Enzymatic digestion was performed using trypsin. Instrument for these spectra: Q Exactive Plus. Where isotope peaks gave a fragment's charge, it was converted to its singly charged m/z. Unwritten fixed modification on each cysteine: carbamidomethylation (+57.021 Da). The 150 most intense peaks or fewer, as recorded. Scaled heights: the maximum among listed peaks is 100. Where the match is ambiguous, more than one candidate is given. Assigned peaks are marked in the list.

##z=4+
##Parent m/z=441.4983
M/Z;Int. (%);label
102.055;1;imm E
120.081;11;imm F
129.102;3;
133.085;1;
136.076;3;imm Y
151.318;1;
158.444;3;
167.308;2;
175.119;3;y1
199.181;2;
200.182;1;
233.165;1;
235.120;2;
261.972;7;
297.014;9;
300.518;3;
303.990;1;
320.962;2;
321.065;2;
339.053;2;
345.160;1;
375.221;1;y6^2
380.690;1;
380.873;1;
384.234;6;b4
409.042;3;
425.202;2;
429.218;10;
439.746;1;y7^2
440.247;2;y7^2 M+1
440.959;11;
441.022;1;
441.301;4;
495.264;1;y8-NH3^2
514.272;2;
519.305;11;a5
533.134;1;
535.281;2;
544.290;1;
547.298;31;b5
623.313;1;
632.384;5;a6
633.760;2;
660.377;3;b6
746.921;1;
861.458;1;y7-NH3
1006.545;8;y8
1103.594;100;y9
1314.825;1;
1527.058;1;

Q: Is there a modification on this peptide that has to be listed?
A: Nope.

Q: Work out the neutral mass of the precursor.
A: The expression (m/z − 1.00728) × 4 evaluates to 1761.964 Da.

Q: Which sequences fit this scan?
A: RGIGYLPQEASIFRR
Reliability: confident